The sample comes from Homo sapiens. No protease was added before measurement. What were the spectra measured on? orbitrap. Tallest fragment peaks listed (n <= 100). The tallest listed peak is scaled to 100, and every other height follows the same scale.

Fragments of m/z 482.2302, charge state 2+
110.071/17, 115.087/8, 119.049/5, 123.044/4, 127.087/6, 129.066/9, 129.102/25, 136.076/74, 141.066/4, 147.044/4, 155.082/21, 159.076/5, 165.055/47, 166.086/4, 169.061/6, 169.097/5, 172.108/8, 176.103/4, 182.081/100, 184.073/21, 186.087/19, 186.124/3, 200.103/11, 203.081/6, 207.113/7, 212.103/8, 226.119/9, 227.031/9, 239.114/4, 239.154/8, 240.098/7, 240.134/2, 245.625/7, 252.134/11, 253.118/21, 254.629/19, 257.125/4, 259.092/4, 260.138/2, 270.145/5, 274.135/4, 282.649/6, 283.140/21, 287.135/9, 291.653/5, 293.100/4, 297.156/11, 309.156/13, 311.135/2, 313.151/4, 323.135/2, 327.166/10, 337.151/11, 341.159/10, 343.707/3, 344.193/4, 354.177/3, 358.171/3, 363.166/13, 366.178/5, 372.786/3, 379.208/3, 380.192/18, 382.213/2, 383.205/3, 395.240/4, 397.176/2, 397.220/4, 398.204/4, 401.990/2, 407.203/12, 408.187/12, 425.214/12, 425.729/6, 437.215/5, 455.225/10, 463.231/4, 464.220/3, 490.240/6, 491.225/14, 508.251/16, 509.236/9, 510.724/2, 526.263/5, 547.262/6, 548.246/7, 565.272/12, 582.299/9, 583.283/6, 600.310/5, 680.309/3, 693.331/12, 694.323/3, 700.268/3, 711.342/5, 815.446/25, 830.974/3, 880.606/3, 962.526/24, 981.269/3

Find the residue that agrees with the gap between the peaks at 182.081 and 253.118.
A residue mass of 71.037, that of alanine (A), matches the observed gap of 71.037.

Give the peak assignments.
y1 +Y 182.081
y2 +A 253.118
b2 +QA 200.103
b3 +G 257.125
b4 +P 354.177
b5 +A 425.214
b6 +T 526.263
b7 +G 583.283
b8 +Q 711.342
y3-H2O 363.166
b3-H2O 239.114
b3-NH3 240.098
b4-NH3 337.151
b5-H2O 407.203
b5-NH3 408.187
b6-H2O 508.251
b6-NH3 509.236
b7-H2O 565.272
b8-H2O 693.331
b8-NH3 694.323
a2 172.108
a5 397.220
internal AGP 226.119
internal PAT-H2O 252.134
internal PAT 270.145
internal TGQ 287.135
internal AGPA 297.156
internal GPAT 327.166
internal ATGQ 358.171
internal PATGQ 455.225
imm Y 136.076

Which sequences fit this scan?
QAGPATGQAY - 99%

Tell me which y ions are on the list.
y1 and y2.

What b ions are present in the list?
b2, b3, b4, b5, b6, b7 and b8.

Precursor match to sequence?
m/z calculated: 482.2302. Resulting error: +0.1 ppm.